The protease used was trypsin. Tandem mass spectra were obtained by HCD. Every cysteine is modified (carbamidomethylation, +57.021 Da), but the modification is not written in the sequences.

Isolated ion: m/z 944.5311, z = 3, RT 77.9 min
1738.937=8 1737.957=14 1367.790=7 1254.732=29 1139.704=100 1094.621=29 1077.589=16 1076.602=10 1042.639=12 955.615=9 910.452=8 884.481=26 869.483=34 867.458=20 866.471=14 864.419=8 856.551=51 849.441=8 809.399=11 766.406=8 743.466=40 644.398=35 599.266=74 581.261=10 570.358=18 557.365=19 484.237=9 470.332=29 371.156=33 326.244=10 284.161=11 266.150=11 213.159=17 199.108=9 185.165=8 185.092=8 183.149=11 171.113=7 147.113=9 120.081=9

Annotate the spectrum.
{"y1": 147.113, "y4": 470.332, "y5": 557.365, "y6": 644.398, "y7": 743.466, "y8": 856.551, "y9": 955.615, "y10": 1042.639, "y11": 1139.704, "y11^2+": 570.358, "y12": 1254.732, "y17": 1737.957, "y17^2+": 869.483, "b2": 213.159, "b3": 326.244, "b9": 884.481, "b11": 1094.621, "b8-NH3": 766.406, "b9-H2O": 866.471, "b9-NH3": 867.458, "b11-H2O": 1076.602, "b11-NH3": 1077.589, "a2": 185.165, "internal TP-CO": 171.113, "internal PS": 185.092, "internal TP": 199.108, "internal PSV-H2O": 266.150, "internal PSV": 284.161, "internal PTGD": 371.156, "internal PTGDL": 484.237, "internal PTGDLD": 599.266}

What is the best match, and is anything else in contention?
- VLLANSGQTPIPTGDLDPSVLVSSPLLK (confident)

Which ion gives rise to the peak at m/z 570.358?
The annotation at m/z 570.358 is y11^2+, which stands for the last 11 residues (PSVLVSSPLLK), charge 2+.

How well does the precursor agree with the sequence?
Taking 944.5303 as the calculated m/z, the error equals +0.8 ppm.

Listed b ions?
b2, b3, b9 and b11.